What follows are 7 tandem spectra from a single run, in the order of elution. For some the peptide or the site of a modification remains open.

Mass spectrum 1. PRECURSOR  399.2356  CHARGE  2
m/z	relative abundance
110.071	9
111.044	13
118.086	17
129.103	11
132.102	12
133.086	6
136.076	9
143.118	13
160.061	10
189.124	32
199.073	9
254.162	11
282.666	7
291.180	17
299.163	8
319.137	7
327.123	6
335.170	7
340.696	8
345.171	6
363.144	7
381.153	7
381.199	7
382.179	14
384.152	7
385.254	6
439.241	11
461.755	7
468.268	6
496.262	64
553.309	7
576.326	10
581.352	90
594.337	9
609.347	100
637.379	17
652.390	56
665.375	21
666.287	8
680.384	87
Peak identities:
ion	m/z
y(1) +V	118.086
y(2) +A	189.124
b(2) +RP	254.162
b(4) +GQ	439.241
b(5) +G	496.262
b(6) +I	609.347
b(7) +A	680.384
b(7)++	340.696
a(5)	468.268
a(6)	581.352
a(7)	652.390
Proposed peptides: {"RPGQGIAV": 0.85}
Modified residues: none | Elemental formula: C34H60N12O10 | Calculated mass: 796.4555 Da | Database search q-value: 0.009 | From protein: Solute carrier family 38 member 10 (SLC38A10, Q9HBR0) | Residues the ladder does not order: R1-P2, G3-Q4

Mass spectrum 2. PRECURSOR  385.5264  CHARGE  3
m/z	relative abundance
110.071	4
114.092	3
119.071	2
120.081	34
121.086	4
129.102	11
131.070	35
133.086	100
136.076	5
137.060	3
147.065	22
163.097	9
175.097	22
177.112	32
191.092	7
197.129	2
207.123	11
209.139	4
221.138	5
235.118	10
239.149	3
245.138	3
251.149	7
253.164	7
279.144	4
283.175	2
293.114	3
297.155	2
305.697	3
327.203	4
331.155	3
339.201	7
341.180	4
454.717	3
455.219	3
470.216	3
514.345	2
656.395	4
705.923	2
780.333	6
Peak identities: none
Proposed peptides: no confident match

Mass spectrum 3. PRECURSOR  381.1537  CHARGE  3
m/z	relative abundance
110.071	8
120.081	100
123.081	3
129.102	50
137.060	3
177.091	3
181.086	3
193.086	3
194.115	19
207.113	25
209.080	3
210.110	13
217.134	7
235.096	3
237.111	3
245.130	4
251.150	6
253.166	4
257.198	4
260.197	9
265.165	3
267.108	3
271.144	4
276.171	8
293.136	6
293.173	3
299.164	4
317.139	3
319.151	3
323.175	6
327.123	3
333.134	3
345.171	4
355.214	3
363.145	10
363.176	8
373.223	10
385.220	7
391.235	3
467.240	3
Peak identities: none
Proposed peptides: unassigned

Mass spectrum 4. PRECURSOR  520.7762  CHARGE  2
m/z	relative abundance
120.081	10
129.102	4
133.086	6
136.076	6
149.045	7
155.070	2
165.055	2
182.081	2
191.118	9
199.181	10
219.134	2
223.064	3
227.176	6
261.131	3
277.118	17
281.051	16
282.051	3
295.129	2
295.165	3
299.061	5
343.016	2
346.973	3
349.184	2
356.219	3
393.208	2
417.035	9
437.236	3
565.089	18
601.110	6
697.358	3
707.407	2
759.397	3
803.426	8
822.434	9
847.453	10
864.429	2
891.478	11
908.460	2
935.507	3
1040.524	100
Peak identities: none
Proposed peptides: unidentified

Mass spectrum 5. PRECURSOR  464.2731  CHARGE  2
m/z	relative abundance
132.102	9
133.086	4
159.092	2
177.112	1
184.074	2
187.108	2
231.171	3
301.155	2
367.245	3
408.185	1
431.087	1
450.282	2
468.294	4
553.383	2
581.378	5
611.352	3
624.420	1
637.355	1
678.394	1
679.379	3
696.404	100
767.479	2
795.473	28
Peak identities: none
Proposed peptides: not identified

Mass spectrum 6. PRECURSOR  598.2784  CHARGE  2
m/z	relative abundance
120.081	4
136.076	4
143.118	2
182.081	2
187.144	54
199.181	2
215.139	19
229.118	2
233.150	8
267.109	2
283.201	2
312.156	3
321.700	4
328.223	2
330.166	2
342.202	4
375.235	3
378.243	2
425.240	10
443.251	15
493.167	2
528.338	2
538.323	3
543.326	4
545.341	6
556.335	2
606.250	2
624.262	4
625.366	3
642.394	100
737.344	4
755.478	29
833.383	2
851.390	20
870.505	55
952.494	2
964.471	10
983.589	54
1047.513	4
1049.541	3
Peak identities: none
Proposed peptides: unassigned

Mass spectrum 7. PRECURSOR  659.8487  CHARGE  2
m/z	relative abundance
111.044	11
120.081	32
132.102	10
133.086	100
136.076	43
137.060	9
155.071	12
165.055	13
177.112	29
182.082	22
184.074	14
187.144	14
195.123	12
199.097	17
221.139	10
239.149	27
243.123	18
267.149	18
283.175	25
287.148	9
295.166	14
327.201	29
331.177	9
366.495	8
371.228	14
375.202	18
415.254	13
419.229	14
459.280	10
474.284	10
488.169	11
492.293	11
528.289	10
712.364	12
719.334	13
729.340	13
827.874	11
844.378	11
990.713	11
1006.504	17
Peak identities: none
Proposed peptides: not identified

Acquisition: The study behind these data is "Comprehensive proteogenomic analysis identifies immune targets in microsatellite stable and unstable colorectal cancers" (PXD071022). The sample is from Homo sapiens. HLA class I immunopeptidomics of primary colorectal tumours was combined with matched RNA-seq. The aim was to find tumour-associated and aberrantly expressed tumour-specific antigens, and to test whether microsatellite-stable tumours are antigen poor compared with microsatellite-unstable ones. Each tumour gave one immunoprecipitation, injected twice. Experimental condition: material: primary tumor tissue (colon); clinical group: colorectal adenocarcinoma; extract: HLA class I peptides (W6/32 immunoprecipitation). No protease was used to prepare these peptides. Acquisition was done on Orbitrap Ascend.